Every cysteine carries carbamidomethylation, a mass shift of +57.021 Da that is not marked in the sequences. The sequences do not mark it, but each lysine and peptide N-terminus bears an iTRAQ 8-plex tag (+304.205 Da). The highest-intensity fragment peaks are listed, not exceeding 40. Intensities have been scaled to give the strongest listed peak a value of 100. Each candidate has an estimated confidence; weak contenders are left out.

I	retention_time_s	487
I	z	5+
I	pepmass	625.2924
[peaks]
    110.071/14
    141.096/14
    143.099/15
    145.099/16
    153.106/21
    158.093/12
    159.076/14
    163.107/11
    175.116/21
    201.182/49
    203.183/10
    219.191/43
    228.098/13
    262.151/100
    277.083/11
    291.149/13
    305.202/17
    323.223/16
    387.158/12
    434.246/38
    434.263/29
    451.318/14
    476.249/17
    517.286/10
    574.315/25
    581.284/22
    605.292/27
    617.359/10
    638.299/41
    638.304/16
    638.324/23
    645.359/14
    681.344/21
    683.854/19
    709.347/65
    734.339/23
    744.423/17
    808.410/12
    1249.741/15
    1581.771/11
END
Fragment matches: 175.116: y1 | 262.151: y2 | 476.249: y4 | 605.292: y5 | 734.339: y6 | 683.854: y9++ | 1581.771: y11 | 434.263: b1 | 581.284: b2 | 638.304: b3 | 709.347: b4 | 808.410: b5 | 158.093: y1-NH3 | 517.286: b2-CH4SO | 574.315: b3-CH4SO | 744.423: b5-CH4SO | 681.344: a4 | 159.076: int. TG
Rank 1: EM[Oxidation]GAVQDSTGSSASQAEKEEVDSR
ID confidence: 99%
Formula: C111[13C]14H208N36[15N]2O52S
Calculated mass: 3121.4931 Da
Precursor mass error: -21.6 ppm
Explained intensity: 52%
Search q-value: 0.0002
Neutral mass: 3121.426 Da

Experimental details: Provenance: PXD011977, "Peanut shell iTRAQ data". The origin of the sample is Arachis hypogaea. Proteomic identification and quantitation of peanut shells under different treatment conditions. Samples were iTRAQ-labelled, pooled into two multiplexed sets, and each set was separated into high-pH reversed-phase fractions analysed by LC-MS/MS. Sample details: run type: fraction series; material: shell; extract: high-pH reversed-phase peptide fraction; itraq channels: mixed treatment conditions. Peptides were generated by digestion with trypsin. Analysis was carried out on TripleTOF 5600.